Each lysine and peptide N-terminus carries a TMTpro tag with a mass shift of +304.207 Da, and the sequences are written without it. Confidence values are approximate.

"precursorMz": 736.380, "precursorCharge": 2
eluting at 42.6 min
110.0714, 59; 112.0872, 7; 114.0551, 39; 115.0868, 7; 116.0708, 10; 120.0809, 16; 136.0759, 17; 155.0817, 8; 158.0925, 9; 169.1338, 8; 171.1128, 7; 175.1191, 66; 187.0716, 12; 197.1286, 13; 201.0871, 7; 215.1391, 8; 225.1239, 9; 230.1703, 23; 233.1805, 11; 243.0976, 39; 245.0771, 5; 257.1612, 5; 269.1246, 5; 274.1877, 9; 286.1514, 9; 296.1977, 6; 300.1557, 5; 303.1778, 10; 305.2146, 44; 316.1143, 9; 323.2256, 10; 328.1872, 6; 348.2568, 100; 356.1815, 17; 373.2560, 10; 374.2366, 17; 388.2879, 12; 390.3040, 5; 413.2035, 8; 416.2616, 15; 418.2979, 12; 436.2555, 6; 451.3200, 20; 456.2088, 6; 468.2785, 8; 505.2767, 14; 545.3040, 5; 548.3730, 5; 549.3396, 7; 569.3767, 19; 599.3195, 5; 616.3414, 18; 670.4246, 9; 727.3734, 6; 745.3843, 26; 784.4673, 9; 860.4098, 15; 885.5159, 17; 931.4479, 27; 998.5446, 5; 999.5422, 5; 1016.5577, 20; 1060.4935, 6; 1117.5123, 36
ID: C[Trioxidation]MTNTPVVVR
Certainty: 0.90
Calculated monoisotopic mass: 1470.7495 Da | Cleavages seen: 8 of 9 | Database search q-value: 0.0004 | From protein: Pyrroline-5-carboxylate reductase 1, mitochondrial (PYCR1, P32322) | Residues: 120-129 | Species: Homo sapiens
Interpreted peaks: y1 at 175.1191; cleaved tag at 305.2146; y9 at 1016.5577; y5 at 569.3767; y8 at 885.5159; y3 at 373.2560; y6 at 670.4246; y1-17 at 158.0925; y2 at 274.1877; y7 at 784.4673; immonium R-17 at 112.0872; b1 at 456.2088; prec-18^2 at 727.3734; y2-17 at 257.1612; y9-18 iso1 at 999.5422; y9-18 at 998.5446

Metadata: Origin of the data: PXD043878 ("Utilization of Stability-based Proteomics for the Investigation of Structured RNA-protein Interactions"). The biological source of the sample is Homo sapiens. Recorded for this sample: strain: LNCaP; material: nuclear lysate. Proteins were subjected to digestion with trypsin. The spectra come from Orbitrap Exploris 480, and fragmentation was by HCD.